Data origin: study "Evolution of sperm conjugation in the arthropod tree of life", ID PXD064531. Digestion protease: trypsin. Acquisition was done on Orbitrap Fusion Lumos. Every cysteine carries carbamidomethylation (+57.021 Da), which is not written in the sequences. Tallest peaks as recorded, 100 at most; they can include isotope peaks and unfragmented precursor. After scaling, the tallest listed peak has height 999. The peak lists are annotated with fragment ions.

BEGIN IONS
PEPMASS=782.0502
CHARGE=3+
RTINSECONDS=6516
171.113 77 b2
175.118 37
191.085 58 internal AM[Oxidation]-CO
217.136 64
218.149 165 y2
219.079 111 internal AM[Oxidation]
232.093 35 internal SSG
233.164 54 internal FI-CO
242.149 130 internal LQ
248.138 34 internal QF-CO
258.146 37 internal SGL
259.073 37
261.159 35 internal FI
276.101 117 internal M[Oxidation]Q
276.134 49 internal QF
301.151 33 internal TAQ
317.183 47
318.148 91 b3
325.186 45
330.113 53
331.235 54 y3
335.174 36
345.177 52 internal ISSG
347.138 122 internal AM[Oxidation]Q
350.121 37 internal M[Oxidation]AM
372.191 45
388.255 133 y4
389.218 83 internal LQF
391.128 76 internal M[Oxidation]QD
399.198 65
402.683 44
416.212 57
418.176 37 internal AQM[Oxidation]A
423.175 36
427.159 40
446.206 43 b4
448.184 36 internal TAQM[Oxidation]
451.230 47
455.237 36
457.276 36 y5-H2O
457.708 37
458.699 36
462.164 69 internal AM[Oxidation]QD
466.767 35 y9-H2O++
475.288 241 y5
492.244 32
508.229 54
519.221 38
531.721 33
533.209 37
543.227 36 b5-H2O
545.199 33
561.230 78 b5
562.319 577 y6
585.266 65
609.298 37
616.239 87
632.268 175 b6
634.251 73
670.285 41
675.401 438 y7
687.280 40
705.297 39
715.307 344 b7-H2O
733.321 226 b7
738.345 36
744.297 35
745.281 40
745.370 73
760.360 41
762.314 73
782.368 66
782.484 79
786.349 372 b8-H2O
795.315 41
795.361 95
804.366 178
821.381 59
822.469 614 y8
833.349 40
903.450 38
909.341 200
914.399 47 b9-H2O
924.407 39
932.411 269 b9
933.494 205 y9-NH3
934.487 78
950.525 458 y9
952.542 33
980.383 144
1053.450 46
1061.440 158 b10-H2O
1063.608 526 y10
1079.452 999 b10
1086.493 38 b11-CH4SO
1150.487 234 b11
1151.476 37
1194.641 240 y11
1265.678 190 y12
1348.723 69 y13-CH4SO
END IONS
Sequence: VAM[Oxidation]QDATAQM[Oxidation]AMLQFISSGLAK 0.99
PTMs: oxidation on M3 and oxidation on M10
Chemical formula: C99H166N26O33S3
Theoretical neutral mass: 2343.1273 Da
Precursor mass error: +0.6 ppm
Source protein: Aconitase/3-isopropylmalate dehydratase large subunit alpha/beta/alpha domain-containing protein (g.37027, A0A1B6EQJ4)
Position in protein: 84-105
Residues the ladder does not order: V1-A2, A8-Q9, A21-K22